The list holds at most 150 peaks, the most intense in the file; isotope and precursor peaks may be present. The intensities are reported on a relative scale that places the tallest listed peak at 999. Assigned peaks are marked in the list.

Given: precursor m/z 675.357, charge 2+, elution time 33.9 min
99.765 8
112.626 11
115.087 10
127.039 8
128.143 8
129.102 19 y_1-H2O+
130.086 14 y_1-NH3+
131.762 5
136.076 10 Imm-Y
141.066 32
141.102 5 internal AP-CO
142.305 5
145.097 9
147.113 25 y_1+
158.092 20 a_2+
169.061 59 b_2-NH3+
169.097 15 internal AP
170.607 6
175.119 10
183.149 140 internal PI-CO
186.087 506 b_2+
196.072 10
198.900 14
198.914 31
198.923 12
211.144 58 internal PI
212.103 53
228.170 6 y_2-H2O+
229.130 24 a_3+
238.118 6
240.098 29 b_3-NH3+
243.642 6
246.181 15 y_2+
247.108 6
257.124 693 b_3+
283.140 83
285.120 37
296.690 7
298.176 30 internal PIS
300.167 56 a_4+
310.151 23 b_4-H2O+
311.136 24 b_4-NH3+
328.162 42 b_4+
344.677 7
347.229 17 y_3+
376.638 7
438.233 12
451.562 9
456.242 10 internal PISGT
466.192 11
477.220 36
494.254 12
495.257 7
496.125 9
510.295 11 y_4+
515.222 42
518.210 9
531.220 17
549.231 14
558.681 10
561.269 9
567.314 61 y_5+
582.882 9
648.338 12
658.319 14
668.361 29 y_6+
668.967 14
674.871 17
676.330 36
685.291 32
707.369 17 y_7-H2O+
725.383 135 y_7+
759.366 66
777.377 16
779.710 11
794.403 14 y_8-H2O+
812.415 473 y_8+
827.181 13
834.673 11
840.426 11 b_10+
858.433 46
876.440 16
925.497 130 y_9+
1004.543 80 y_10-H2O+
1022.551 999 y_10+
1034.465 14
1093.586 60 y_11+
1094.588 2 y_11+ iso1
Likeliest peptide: ANAAPISGTGYTVK
How sure: 0.99
Theoretical neutral mass: 1348.6987 Da; Share of listed intensity explained: 81%; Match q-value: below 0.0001; Measured neutral mass: 1348.699 Da; Order not fixed by the main ion series: A1-N2

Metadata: Sample source (organism): Schistosoma mansoni. Sample details: material: esophageal fragment; time: adult, 45 days after mouse infection. The proteins were cleaved with trypsin.